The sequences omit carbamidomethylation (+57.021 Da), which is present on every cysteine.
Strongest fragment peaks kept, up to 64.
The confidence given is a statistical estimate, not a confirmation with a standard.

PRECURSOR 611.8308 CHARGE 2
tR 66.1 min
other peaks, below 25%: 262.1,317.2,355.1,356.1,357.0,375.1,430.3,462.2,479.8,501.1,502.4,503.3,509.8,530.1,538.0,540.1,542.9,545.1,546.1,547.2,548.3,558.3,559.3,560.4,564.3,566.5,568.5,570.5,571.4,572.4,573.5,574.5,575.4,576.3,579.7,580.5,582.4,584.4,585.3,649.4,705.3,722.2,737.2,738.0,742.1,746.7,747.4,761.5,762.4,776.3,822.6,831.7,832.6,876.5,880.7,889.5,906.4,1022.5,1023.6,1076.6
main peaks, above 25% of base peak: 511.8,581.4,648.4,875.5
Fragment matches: 317.2 y3 +GIK; 430.3 y4 +L; 648.4 y6 +M[+15.9949]A; 761.5 y7 +I; 875.5 y8 +N; 1022.5 y9 +M[+15.9949]; 511.8 y9++; 462.2 b4; 575.4 b5 +I; 722.2 b6 +M[+15.9949]; 906.4 b8 +AL; 1076.6 b10 +GI; 558.3 b5-NH3; 705.3 b6-NH3; 776.3 b7-NH3; 889.5 b8-NH3; 559.3 b5-NH3 13C; 576.3 b5 13C; 649.4 y6 13C; 762.4 y7 13C; 876.5 y8 13C; 1023.6 y9 13C
Top candidate: SIM[+15.9949]NIM[+15.9949]ALGIK (0.99)
Modifications: oxidation on M3 and oxidation on M6 | Formula: C52H95N13O16S2 | Theoretical neutral mass: 1221.6461 Da | Precursor error: +0.8 ppm | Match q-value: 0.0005 | Protein match: Phosphocarrier protein hpr (ptsH, Q5ZZS9) | Residues: 46-56 | Species: Mesomycoplasma hyopneumoniae | Residues whose order the peaks leave open: S1-I2, G9-I10

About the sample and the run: The study covers Mesomycoplasma hyopneumoniae 232 and Mycoplasma feriruminatoris. Conditions of this sample: strain: 232; material: cells; medium: Hayflick medium without glucose with 0.5% sodium pyruvate; time: 48 h growth. Digest: trypsin. Run on LTQ Orbitrap Velos, fragmented with CID. Expect fragment mass errors of up to 0.5 m/z.